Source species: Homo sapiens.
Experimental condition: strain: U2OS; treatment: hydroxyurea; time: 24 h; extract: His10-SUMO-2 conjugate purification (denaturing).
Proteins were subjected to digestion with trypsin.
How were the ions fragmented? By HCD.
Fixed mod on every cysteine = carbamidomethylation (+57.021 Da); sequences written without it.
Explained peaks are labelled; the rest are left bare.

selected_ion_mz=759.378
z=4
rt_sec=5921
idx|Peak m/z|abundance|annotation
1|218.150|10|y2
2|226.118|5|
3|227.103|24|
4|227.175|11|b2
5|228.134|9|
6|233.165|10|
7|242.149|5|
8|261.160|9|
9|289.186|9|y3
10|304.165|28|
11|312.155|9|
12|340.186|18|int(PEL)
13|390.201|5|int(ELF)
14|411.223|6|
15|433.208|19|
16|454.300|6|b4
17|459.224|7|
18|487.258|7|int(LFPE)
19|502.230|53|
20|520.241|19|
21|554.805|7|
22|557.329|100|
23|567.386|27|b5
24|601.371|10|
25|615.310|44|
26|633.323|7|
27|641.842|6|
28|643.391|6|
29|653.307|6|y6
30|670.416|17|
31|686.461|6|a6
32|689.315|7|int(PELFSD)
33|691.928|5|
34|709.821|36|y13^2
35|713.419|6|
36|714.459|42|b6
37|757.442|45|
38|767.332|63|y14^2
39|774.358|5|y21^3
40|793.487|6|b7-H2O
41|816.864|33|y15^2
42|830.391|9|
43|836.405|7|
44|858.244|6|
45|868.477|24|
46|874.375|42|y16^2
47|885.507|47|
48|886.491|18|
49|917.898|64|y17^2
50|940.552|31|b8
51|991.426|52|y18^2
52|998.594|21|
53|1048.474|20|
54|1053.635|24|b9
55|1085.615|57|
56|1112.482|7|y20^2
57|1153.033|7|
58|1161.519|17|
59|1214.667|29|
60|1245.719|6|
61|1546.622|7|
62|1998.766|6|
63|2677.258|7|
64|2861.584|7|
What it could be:
- LLVQLFPELFSDVDFSRGCSACGFAAK, 99%
Matched intensity: 41%
Protein match: BEN domain-containing protein 3 (BEND3, Q5T5X7)
Protein positions: 270-296
Neutral mass: 3033.483 Da
Order not shown by the fragments: V3-Q4, F15-A21, C22-F24, A26-K27